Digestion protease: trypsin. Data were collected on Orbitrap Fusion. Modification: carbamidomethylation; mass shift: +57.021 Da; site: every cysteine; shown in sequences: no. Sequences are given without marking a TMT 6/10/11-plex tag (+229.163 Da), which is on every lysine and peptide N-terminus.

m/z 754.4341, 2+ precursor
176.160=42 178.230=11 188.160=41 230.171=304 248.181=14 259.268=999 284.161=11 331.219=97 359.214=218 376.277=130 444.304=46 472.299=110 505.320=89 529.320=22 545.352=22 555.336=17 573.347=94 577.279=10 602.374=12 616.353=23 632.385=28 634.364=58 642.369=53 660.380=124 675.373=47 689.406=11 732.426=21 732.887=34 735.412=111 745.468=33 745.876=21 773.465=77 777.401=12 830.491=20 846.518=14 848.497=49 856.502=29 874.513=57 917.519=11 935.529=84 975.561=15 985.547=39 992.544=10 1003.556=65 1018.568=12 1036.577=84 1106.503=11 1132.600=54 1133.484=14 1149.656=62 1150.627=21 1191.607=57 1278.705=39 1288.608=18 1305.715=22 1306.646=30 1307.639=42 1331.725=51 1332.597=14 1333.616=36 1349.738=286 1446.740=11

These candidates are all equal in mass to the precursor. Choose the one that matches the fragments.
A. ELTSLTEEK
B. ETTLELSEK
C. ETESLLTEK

Answer: A
Per candidate, the matched b and y ions number 16 for A, 6 for B and 6 for C.

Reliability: confident
Annotation: 230.171 (cleaved tag) | 331.219 (a1) | 359.214 (b1) | 376.277 (y1) | 444.304 (a2) | 472.299 (b2) | 505.320 (y2) | 545.352 (a3) | 555.336 (b3-H2O) | 573.347 (b3) | 616.353 (y3-H2O) | 632.385 (a4) | 634.364 (y3) | 642.369 (b4-H2O) | 660.380 (b4) | 735.412 (y4) | 745.468 (a5) | 773.465 (b5) | 830.491 (y5-H2O) | 846.518 (a6) | 848.497 (y5) | 856.502 (b6-H2O) | 874.513 (b6) | 917.519 (y6-H2O) | 935.529 (y6) | 975.561 (a7) | 985.547 (b7-H2O) | 1003.556 (b7) | 1018.568 (y7-H2O) | 1036.577 (y7) | 1132.600 (b8) | 1149.656 (y8)